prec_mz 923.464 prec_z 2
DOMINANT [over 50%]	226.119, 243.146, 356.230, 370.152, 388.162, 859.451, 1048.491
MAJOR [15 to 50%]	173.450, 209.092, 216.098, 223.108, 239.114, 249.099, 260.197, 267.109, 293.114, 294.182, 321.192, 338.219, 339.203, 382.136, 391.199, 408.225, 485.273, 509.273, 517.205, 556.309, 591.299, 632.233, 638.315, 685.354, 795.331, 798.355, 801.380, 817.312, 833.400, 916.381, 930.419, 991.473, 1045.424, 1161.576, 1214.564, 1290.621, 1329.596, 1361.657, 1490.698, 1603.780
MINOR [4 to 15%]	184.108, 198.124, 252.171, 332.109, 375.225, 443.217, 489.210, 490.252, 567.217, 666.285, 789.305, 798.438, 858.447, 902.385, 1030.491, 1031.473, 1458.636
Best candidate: NKLEAEIGGTNQTDDIK
How sure: 99%
Formula: C76H128N22O31
Calculated mass: 1844.9116 Da
Intensity explained: 39%
Cleavages seen: 12 of 16
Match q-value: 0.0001
Residues whose order the peaks leave open: N1-K2, G9-T10, N11-Q12, I16-K17
Peak annotations: 216.10 [internal-GGT]; 226.12 [b2-NH3]; 243.15 [b2]; 260.20 [y2]; 332.11 [internal-TDD]; 338.22 [b3-H2O]; 339.20 [b3-NH3]; 356.23 [b3]; 375.23 [y3]; 443.22 [internal-LEAE]; 485.27 [b4]; 490.25 [y4]; 556.31 [b5]; 591.30 [y5]; 685.35 [b6]; 798.44 [b7]; 833.40 [y7]; 991.47 [y9]; 1030.49 [y10-H2O]; 1031.47 [y10-NH3]; 1048.49 [y10]; 1161.58 [y11]; 1290.62 [y12]; 1361.66 [y13]; 1490.70 [y14]; 1603.78 [y15]

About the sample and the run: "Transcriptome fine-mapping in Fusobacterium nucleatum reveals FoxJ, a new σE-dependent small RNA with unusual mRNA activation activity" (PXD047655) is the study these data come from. The sample was prepared from Fusobacterium nucleatum subsp. nucleatum ATCC 23726. Sample conditions: strain: ATCC 23726; material: cells; genome: NZ_CP028109.1. The proteins had been digested by trypsin. MS/MS on Orbitrap Fusion, fragmentation by HCD.